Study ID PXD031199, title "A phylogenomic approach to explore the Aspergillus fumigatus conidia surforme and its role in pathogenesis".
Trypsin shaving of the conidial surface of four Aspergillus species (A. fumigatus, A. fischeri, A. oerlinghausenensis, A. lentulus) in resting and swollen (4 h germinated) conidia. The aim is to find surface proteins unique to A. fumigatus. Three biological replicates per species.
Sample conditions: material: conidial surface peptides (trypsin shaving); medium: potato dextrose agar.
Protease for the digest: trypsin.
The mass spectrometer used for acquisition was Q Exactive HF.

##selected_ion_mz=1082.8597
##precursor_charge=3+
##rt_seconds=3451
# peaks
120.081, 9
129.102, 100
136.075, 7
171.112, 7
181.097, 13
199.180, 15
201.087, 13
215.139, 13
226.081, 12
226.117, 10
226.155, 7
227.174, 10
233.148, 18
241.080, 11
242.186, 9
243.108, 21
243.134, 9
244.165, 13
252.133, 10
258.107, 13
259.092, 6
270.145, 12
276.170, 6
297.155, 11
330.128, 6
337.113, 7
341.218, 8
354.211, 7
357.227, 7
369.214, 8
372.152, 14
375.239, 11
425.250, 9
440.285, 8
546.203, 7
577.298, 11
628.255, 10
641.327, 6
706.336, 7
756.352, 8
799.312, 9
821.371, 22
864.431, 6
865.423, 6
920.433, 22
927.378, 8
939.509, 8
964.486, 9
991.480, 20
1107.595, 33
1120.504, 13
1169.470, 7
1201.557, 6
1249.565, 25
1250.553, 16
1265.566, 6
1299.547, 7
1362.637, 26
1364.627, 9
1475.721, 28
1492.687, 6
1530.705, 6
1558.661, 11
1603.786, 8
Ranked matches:
* KFVSDEDVAEELIKPGAASEDGNQNQEIIT	90%
Modifications: none
Explained intensity: 36%
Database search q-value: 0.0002
Measured neutral mass: 3245.557 Da
Residues the ladder does not order: K1-F2, S4-D5, K14-N23, Q24-I28, I29-T30
Fragment ions: 233.148 (y2 +IT) | 276.170 (b2 +KF) | 375.239 (b3 +V) | 577.298 (b5 +SD) | 706.336 (b6 +E) | 821.371 (b7 +D) | 920.433 (b8 +V) | 991.480 (b9 +A) | 1120.504 (b10 +E) | 1249.565 (b11 +E) | 1362.637 (b12 +L) | 1475.721 (b13 +I) | 1201.557 (b23 2+) | 215.139 (y2-H2O) | 357.227 (b3-H2O) | 226.117 (int(PGA)) | 297.155 (int(PGAA)) | 330.128 (int(AEE)) | 354.211 (int(KPGA)) | 372.152 (int(NQE)) | 120.081 (imm. F)